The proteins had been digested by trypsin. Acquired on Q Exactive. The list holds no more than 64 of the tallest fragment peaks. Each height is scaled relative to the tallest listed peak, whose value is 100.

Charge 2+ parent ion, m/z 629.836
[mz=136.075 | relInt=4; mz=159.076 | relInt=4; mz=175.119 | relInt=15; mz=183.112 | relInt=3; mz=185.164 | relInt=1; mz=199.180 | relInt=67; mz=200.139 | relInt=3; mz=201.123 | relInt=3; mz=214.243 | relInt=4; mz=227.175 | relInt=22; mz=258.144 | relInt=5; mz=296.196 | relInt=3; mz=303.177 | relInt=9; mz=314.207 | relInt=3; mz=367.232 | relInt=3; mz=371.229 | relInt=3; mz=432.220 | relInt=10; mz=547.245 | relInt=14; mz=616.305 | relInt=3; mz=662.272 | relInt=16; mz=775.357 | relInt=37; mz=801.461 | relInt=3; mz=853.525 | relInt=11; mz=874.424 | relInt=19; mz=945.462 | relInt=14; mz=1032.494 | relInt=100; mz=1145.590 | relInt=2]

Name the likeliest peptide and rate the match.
{"IISAVLN[Deamidated]DEQR": "99%"}

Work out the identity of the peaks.
internal SA 159.08, y1 175.12, internal IS-H2O 183.11, a2 199.18, internal IS 201.12, b2 227.18, internal SAV 258.14, b3-H2O 296.20, y2 303.18, b3 314.21, b4-H2O 367.23, internal ISAV 371.23, y3 432.22, y4 547.25, y5 662.27, y6 775.36, y7 874.42, y8 945.46, y9 1032.49

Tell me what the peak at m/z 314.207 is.
m/z 314.207 is identified as b3, representing the first 3 residues (IIS), charge 1+.

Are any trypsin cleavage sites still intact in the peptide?
No.